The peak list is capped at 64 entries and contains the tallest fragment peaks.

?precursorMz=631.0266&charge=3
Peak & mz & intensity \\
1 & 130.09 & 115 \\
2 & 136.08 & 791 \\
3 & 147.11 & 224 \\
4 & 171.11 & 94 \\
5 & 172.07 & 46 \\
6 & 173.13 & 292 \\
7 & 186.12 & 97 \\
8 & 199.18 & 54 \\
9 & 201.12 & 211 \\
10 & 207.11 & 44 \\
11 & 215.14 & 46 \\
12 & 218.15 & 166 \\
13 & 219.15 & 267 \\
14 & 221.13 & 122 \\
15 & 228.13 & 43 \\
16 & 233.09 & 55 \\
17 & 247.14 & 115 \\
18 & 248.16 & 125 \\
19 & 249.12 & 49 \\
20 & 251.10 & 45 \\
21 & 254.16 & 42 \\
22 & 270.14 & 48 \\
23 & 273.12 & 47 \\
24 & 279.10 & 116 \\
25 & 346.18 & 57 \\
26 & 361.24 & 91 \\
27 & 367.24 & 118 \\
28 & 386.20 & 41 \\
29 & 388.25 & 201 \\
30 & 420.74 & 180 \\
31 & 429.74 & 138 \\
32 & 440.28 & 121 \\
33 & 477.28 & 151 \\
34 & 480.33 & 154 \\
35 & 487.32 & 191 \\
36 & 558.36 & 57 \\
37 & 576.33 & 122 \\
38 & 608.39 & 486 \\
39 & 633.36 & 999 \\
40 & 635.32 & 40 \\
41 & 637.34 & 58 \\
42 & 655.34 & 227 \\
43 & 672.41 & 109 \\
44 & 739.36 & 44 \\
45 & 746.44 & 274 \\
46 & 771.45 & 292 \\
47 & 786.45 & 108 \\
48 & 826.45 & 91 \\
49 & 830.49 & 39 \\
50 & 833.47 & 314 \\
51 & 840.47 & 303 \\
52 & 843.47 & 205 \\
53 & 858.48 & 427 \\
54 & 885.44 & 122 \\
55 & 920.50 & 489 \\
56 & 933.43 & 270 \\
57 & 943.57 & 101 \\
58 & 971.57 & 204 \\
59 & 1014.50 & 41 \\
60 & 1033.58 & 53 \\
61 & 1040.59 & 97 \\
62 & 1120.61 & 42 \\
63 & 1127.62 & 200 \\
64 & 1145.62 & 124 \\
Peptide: RPLLQYSLSSLGSQITK
Est. probability: 0.99
Modifications: none | Molecular formula: C84H143N23O26 | Calculated monoisotopic mass: 1890.0575 Da | Precursor error: +0.3 ppm | Backbone bonds with an ion: 14 of 16 | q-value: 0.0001 | Source protein: Checkpoint protein RAD24 (RAD24, P32641) | Position in protein: 9-25 | Organism: Saccharomyces cerevisiae | Order not fixed by the main ion series: R1-P2, S13-Q14
Fragment annotation: 130.09 -> y1-NH3; 136.08 -> Y immonium; 147.11 -> y1; 171.11 -> internal LG; 173.13 -> internal SL-CO; 201.12 -> internal SL; 215.14 -> internal IT; 233.09 -> internal YS-H2O; 248.16 -> y2; 251.10 -> internal YS; 254.16 -> b2; 273.12 -> internal GSQ; 361.24 -> y3; 367.24 -> b3; 386.20 -> internal LGSQ; 420.74 -> b7-H2O++; 429.74 -> b7++; 477.28 -> b8-H2O++; 480.33 -> b4; 576.33 -> y5; 608.39 -> b5; 633.36 -> y6; 746.44 -> y7; 771.45 -> b6; 830.49 -> a7; 833.47 -> y8; 840.47 -> b7-H2O; 858.48 -> b7; 920.50 -> y9; 943.57 -> a8; 971.57 -> b8; 1033.58 -> y10; 1040.59 -> b9-H2O; 1120.61 -> y11; 1127.62 -> b10-H2O; 1145.62 -> b10

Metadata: The sample derives from Saccharomyces cerevisiae. The sample was digested using trypsin. Fragmentation was carried out by HCD, with Q Exactive as the instrument.